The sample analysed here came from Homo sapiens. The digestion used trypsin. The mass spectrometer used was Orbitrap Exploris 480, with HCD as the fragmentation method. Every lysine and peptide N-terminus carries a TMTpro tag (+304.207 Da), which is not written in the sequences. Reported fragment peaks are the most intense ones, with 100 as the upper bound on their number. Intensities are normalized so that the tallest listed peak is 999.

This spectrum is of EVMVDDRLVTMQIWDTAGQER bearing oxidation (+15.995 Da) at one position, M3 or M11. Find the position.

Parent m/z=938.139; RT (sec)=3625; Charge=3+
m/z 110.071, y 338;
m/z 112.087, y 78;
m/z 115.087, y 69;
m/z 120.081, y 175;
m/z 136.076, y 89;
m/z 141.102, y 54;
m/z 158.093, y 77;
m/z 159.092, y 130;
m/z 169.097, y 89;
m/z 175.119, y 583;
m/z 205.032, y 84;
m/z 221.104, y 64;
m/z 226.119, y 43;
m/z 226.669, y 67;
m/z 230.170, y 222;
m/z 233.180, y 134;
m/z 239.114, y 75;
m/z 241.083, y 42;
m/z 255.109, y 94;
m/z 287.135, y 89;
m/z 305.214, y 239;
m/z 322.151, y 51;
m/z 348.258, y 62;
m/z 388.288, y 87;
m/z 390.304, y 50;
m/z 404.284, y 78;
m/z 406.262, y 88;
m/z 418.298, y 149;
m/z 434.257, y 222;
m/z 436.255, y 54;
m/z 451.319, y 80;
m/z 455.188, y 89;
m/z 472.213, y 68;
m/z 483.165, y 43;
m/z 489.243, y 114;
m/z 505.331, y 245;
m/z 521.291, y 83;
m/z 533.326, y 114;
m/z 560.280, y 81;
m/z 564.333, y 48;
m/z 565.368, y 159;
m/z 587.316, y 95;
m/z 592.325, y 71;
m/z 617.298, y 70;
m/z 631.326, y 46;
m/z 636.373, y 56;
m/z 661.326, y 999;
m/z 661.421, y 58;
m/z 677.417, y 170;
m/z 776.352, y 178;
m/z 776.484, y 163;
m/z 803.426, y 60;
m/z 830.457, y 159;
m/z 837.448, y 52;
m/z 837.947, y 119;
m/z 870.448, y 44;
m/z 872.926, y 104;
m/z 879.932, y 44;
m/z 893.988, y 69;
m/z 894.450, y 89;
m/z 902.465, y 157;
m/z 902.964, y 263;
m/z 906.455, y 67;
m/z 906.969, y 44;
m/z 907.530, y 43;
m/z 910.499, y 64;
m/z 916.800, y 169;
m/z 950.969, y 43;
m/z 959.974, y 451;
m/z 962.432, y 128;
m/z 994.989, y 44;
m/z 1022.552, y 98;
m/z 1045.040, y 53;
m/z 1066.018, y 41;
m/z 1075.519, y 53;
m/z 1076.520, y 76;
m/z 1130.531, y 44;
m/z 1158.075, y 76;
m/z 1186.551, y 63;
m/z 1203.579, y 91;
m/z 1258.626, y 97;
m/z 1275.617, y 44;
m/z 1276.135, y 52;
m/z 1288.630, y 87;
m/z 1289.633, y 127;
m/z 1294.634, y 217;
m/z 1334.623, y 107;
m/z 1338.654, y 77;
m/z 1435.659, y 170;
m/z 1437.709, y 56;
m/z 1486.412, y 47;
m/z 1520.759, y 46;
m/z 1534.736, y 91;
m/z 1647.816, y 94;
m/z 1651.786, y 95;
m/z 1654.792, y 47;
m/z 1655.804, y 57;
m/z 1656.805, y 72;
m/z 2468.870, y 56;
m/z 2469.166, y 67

The ions y15++ at 902.465, y16++ at 959.974 and y12 at 1435.659 fit M3 and not M11. site: M3 | peptide: EVM(ox)VDDRLVTMQIWDTAGQER.

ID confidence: 99%
Fragment matches:
661.326 → y6
175.119 → y1
959.974 → y16++
902.964 → y15++ isotope
505.331 → a2
305.214 → tag ion
434.257 → b1
776.352 → y7
1435.659 → y12
916.800 → prec-CH4SO+++
830.457 → b5-CH4SO
902.465 → y15++
159.092 → W immonium
962.432 → y8
489.243 → y4
533.326 → b2
1334.623 → y11
1647.816 → y14
1534.736 → y13
1203.579 → y10
287.135 → y2-NH3
894.450 → b5
406.262 → a1
560.280 → y5
112.087 → R-NH3 immonium
158.093 → y1-NH3
472.213 → y4-NH3
1186.551 → y10-NH3
1075.519 → y9
631.326 → b8-NH3++
950.969 → y16-H2O++